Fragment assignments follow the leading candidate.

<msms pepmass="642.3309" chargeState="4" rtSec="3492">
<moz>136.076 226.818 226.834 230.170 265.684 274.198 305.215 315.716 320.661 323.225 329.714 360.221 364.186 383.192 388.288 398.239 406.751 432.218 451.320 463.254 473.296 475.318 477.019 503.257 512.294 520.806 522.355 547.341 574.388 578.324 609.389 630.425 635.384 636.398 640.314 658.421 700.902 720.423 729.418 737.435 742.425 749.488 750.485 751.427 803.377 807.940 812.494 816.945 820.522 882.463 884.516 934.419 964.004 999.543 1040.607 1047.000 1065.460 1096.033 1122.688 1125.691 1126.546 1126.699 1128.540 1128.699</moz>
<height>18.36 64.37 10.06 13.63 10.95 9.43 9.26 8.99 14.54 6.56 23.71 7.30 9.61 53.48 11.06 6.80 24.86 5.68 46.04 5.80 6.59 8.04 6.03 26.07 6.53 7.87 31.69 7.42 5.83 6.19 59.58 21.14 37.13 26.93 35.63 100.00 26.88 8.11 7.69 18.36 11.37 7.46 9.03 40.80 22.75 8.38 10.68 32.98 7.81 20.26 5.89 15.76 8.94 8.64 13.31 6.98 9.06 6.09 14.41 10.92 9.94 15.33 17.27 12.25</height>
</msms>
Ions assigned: y3+ +QER at 432.218, y4+ +A at 503.257, y5+ +H at 640.314, y5++ at 320.661, y6+ +Y at 803.377, y7+ +M at 934.419, y8+ +M at 1065.460, y19++ at 1096.033, b2+ +[TMTpro]-AV at 475.318, b3+ +V at 574.388, b6++ +SQR at 473.296, b10++ at 635.384, b11++ +M at 700.902, b12++ +T at 751.427, b13++ +M at 816.945, b14++ +M at 882.463, b15++ +Y at 964.004, b12-H2O++ at 742.425, b13-H2O++ at 807.940, immonium Y at 136.076, tag ion at 305.215
Suggested sequence: [TMTpro]-AVVSQRVPAGMTMMYHAQER
Estimated confidence: near certain
Mass error: +0.2 ppm | Measured neutral mass: 2565.294 Da | Residues whose order the peaks leave open: S4-R6, V7-G10, Q18-R20

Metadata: Proteins were proteolysed with trypsin. The spectra were recorded on Orbitrap Fusion Lumos.